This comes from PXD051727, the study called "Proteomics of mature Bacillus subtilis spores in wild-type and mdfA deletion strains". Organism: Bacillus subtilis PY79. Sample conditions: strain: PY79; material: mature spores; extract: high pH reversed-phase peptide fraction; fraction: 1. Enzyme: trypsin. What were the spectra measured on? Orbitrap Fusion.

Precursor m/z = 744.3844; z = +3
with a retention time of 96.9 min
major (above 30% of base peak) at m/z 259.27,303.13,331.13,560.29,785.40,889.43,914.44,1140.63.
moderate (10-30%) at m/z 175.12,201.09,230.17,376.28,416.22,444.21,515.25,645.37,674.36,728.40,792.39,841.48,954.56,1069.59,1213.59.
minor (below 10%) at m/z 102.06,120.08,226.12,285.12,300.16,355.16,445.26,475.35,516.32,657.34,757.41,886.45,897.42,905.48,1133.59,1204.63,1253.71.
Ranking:
  [+229.1629]-TNDPQEIADLLM[+15.9949]EEVIR, very high, 99%
Modifications: a TMT 6/10/11-plex tag on the N-terminus and oxidation on M12
Elemental formula: C92[13C]4H160N23[15N]O34S
Monoisotopic mass: 2230.1354 Da
Intensity explained: 61%
Cleavages seen: 12 of 16
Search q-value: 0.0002
Organism: Bacillus subtilis
Neutral mass: 2230.131 Da
Order not fixed by the main ion series: T1-N2, M12-E13, E14-I16
Peak assignments: 175.12 y1, 516.32 y4, 792.39 y6, 905.48 y7, 1133.59 y9, 1204.63 y10, 445.26 b2, 560.29 b3, 657.34 b4, 785.40 b5, 914.44 b6, 1213.59 b9, 728.40 y6-CH4SO, 841.48 y7-CH4SO, 954.56 y8-CH4SO, 1069.59 y9-CH4SO, 1140.63 y10-CH4SO, 1253.71 y11-CH4SO, 897.42 b6-NH3, 757.41 a5, 886.45 a6, 300.16 IAD internal, 355.16 PQE internal, 102.06 immonium E, 230.17 cleaved tag